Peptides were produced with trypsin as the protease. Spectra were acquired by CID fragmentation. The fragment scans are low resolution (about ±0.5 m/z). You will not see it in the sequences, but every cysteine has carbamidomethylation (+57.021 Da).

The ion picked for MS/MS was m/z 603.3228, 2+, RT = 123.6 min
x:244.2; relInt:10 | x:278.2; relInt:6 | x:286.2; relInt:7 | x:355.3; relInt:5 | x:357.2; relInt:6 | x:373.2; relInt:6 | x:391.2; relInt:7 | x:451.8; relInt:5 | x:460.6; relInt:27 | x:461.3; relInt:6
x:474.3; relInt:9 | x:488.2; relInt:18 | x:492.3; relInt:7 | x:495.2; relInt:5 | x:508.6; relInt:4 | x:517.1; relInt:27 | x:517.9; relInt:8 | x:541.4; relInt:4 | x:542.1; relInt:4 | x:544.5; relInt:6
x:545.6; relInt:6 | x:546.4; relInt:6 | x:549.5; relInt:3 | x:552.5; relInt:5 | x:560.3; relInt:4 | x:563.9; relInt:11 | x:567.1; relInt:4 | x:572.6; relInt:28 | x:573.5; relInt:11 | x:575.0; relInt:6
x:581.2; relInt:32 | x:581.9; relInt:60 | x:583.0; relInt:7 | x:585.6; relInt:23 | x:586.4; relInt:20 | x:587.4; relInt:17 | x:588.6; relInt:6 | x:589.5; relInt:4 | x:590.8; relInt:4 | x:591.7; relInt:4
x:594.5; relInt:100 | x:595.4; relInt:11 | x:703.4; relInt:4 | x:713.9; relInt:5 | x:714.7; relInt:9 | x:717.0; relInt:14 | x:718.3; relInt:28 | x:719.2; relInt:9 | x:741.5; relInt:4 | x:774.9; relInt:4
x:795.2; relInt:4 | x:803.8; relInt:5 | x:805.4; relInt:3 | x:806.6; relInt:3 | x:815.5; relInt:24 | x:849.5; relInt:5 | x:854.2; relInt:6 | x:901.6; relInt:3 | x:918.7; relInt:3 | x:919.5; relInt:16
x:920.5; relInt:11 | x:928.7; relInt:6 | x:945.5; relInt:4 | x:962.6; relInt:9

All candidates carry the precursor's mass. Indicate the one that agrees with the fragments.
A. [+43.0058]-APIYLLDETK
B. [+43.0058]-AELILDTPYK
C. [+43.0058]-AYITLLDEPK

Option C: [+43.0058]-AYITLLDEPK.

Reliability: 85%
Labelled peaks: precursor-H2O++ = 594.5; b6+ = 718.3; y7+ = 815.5; y4+ = 488.2; y2+ = 244.2; b4-H2O+ = 474.3; b6+ isotope = 719.2; b8+ = 962.6; b4+ = 492.3; b3+ = 391.2; y8+ = 928.7; b2+ = 278.2; y3-H2O+ = 355.3